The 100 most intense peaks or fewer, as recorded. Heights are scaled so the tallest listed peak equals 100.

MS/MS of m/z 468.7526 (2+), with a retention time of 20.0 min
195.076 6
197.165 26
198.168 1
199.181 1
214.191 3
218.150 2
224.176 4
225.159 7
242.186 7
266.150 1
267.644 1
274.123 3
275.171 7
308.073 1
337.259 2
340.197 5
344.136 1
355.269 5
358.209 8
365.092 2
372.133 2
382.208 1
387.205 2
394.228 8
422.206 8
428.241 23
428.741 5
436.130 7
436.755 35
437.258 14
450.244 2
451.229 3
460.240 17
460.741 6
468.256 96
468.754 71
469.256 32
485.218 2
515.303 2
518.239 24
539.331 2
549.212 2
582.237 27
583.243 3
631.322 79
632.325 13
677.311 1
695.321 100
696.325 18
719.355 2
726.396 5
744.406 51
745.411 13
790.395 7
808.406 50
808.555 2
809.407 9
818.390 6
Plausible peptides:
#1 KIIC(cam)M(ox)GAK: 99%
Formula: C39H73N11O11S2
Calculated monoisotopic mass: 935.4932 Da
Mass error: -2.8 ppm
Bonds covered: 7 of 7
From protein: Gamma-glutamylcyclotransferase (GGCT, O75223)
Protein positions: 141-148
Species: Homo sapiens
Peaks accounted for: y_6 at 695.32 | y_6-CH4SO at 631.32 | precursor²⁺ at 468.75 | y_7-CH4SO at 744.41 | y_7 at 808.41 | precursor-CH4SO²⁺ at 436.76 | precursor²⁺ iso1 at 469.26 | y_5 at 582.24 | y_5-CH4SO at 518.24 | y_6 iso1 at 696.33 | precursor-NH3²⁺ at 460.24 | precursor-CH4SO²⁺ iso1 at 437.26 | y_7-CH4SO iso1 at 745.41 | y_6-CH4SO iso1 at 632.33 | y_7 iso1 at 809.41 | y_4 at 422.21 | y_4-CH4SO at 358.21 | int C(cam)M(ox)GA at 436.13 | y_3 at 275.17 | b_7 at 790.40 | b_2-NH3 at 225.16 | b_2 at 242.19 | precursor-NH3²⁺ iso1 at 460.74 | b_3 at 355.27 | b_7-CH4SO at 726.40 | b_2-H2O at 224.18 | a_2 at 214.19 | y_5 iso1 at 583.24 | int IC(cam) at 274.12 | b_6 at 719.36 | y_2 at 218.15 | b_3-H2O at 337.26 | b_4 at 515.30 | int IIC(cam) at 387.21 | int C(cam)M(ox)G at 365.09 | int C(cam)M(ox) at 308.07

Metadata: Species sampled: Homo sapiens. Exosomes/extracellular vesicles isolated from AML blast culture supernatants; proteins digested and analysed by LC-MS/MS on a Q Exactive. Conditions of this sample: material: exosomes (extracellular vesicles) from AML blasts; clinical group: acute myeloid leukemia; method: LC-MS/MS, Q Exactive. The peptides result from digestion with trypsin. Tandem mass spectra were obtained by HCD.